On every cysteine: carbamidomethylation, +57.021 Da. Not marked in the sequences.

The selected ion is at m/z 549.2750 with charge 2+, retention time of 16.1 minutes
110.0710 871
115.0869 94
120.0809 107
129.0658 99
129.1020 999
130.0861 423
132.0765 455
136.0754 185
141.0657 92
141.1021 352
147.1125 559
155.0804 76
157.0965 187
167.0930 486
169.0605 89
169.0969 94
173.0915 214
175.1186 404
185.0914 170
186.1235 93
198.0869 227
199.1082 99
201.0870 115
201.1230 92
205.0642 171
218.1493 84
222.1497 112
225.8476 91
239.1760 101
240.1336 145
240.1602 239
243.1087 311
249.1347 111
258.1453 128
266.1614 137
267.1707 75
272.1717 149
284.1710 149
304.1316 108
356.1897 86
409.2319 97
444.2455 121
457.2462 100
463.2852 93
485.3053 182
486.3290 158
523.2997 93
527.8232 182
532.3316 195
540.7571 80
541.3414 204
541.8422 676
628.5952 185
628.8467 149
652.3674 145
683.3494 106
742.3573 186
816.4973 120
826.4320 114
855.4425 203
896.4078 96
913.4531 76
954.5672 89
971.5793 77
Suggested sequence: SPSPSPTPEAK, very high
Modified residues: none | Monoisotopic mass: 1096.5401 Da | Mass error: -4.2 ppm | Bond coverage: 5 of 10 | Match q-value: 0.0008 | Species: Homo sapiens | Neutral mass: 1096.535 Da | Order not fixed by the main ion series: S1-P2, P4-T7, P8-E9
Fragment assignments: y1-18 at 129.1020; y1 at 147.1125; y1-17 at 130.0861; a2 at 157.0965; b2 at 185.0914; y4 at 444.2455; y8 at 826.4320; y2-17 at 201.1230; y7-18^2 at 356.1897; y2 at 218.1493; prec-17^2 at 540.7571; y9 at 913.4531

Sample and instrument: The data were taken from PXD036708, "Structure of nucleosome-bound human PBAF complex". The sample comes from Homo sapiens. PBAF (expressed in Expi293F cells) mixed 1:1 with acetylated nucleosome plus ADP-BeF3, cross-linked with DSS, acetone precipitated, reduced, alkylated, trypsin digested, C18 desalted; EASY-nLC, Q Exactive DDA, pLink2 analysis. Sample conditions: strain: Expi293F; material: purified recombinant PBAF complex bound to acetylated nucleosome; treatment: DSS cross-linking with ADP-BeF3. Cleaved with trypsin. Spectra were acquired by HCD fragmentation; the instrument was Q Exactive.